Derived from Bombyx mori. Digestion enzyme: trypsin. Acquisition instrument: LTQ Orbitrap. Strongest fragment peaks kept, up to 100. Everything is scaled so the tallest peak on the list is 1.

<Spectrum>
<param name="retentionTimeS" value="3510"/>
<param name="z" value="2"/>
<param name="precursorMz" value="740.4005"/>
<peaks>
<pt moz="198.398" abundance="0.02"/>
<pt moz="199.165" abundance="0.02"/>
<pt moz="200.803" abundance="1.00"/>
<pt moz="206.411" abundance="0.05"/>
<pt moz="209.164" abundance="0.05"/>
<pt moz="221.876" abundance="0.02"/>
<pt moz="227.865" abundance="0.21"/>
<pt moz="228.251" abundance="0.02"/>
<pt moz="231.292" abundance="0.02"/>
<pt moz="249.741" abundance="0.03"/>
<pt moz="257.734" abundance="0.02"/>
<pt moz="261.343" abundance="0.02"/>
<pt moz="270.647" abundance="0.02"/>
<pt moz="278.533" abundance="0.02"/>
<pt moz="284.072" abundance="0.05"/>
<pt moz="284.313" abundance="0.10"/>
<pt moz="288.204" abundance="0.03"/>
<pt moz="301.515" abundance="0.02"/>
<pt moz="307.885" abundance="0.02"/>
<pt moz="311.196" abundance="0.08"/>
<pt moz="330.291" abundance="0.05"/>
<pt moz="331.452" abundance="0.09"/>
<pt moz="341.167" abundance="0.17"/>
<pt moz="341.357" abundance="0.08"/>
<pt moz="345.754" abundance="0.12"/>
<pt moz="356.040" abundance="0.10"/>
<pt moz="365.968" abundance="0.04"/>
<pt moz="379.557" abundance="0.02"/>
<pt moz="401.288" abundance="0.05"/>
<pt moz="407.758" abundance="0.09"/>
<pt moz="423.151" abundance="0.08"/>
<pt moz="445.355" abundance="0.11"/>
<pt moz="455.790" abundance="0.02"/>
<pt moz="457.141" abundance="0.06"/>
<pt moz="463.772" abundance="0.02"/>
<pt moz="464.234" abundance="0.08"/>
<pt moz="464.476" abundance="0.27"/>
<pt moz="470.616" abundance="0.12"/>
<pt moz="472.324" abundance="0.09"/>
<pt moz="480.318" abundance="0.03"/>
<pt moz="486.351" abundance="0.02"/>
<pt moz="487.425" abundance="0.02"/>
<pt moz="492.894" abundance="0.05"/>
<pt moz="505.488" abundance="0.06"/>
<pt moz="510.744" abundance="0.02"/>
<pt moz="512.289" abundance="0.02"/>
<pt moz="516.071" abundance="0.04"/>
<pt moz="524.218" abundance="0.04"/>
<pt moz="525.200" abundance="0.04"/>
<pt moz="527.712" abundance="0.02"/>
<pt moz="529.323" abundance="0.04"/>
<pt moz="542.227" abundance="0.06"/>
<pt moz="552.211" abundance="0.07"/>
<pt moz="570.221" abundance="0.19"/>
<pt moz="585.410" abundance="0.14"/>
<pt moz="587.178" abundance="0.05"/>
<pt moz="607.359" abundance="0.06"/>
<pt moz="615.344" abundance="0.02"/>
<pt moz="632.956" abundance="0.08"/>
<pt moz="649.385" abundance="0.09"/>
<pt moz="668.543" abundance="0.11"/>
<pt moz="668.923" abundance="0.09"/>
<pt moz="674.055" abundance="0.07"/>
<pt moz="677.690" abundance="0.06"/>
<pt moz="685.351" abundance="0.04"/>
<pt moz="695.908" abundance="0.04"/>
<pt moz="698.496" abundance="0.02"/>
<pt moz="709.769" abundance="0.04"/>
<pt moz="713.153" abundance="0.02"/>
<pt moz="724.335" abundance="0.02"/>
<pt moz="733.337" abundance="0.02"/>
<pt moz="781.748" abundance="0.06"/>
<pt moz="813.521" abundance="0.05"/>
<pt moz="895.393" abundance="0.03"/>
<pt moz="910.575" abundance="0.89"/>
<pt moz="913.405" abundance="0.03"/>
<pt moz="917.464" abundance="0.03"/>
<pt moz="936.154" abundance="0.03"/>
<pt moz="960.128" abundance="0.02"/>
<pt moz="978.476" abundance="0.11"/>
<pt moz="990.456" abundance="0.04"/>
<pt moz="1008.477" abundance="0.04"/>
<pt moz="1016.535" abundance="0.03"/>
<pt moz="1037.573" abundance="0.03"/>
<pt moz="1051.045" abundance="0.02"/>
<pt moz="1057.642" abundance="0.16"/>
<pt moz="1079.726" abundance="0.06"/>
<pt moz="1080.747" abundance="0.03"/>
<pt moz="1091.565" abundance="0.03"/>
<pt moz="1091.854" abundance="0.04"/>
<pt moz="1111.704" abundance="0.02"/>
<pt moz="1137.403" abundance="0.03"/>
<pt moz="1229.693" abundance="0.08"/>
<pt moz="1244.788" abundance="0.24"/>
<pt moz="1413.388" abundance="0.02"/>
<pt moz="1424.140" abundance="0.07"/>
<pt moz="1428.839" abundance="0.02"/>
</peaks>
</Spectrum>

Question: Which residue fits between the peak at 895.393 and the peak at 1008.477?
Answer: The match is leucine or isoleucine (L/I): gap 113.084, residue mass 113.084.

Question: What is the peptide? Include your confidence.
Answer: YSGDFPDILALLR
Probability correct: 90%
Could also be: none close

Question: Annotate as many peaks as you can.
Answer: 288.204 y2; 401.288 y3; 423.151 b4; 455.790 y8^2; 472.324 y4; 529.323 y9^2; 542.227 a5; 552.211 b5-H2O; 570.221 b5; 585.410 y5; 615.344 y11^2; 698.496 y6; 813.521 y7; 895.393 b8; 910.575 y8; 990.456 b9-H2O; 1008.477 b9; 1057.642 y9; 1229.693 y11

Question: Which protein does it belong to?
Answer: Apolipophorins (A0A8R2AHC4), residues 2715 to 2727; number of other genes with the same peptide: 2.

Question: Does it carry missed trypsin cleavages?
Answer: It has none.

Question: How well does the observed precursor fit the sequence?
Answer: The calculated m/z equals 740.3957; accordingly, the error equals +6.4 ppm.

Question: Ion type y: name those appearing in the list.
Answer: y2, y3, y4, y5, y6, y7, y8, y9 and y11.